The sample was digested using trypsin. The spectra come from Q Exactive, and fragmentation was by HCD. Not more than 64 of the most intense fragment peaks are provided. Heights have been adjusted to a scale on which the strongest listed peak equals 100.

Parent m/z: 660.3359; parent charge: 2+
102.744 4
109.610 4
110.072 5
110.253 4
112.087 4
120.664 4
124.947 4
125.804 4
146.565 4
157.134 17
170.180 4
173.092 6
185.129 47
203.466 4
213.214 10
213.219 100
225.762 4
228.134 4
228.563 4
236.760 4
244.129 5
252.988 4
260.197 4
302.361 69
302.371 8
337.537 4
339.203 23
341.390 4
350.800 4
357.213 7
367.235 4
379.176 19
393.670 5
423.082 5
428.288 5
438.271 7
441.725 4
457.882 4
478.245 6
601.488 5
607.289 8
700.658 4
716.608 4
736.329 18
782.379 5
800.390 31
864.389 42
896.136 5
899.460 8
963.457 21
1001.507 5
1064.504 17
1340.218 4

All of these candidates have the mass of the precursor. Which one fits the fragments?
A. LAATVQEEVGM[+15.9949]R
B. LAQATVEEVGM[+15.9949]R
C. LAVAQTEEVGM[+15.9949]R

Option: A; peptide: LAATVQEEVGM[+15.9949]R. Count the b and y ions that match: 9 for A, 5 for B and 5 for C.

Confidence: 99%
Matched peaks:
y3+ +GM[+15.9949]R 379.176
y4+ +V 478.245
y5+ +E 607.289
y6+ +E 736.329
y7+ +Q 864.389
y8+ +V 963.457
y9+ +T 1064.504
b2+ +LA 185.129
b4+ +AT 357.213
y7-CH4SO+ 800.390
y8-CH4SO+ 899.460
b4-H2O+ 339.203
b5-H2O+ 438.271
a2+ 157.134
int(AAT) 244.129
R-NH3 immonium 112.087